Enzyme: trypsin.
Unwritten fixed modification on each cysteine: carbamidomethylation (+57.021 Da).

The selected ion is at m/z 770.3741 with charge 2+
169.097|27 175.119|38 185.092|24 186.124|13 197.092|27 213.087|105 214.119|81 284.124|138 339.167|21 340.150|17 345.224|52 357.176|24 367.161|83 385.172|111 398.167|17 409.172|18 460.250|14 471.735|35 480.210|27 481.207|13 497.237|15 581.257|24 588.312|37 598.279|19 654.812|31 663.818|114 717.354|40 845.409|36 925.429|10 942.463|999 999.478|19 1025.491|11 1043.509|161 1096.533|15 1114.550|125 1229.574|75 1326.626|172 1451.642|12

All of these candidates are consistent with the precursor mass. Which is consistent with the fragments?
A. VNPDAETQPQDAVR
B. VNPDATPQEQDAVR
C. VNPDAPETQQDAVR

VNPDATPQEQDAVR, option B. Matching b and y ions: 11 for A, 16 for B and 11 for C.

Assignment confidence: 99%
Explained peaks: {"175.12": "y1", "185.09": "int PD-CO", "186.12": "a2", "197.09": "b2-NH3", "213.09": "int PD", "214.12": "b2", "284.12": "int PDA", "345.22": "y3", "385.17": "int PDAT", "398.17": "int NPDA", "409.17": "b4-NH3", "460.25": "y4", "471.74": "y8^2+", "480.21": "b5-NH3", "497.24": "b5", "581.26": "b6-NH3", "588.31": "y5", "598.28": "b6", "654.81": "y12-H2O^2+", "663.82": "y12^2+", "717.35": "y6", "845.41": "y7", "925.43": "y8-NH3", "942.46": "y8", "1025.49": "y9-H2O", "1043.51": "y9", "1096.53": "y10-H2O", "1114.55": "y10", "1229.57": "y11", "1326.63": "y12"}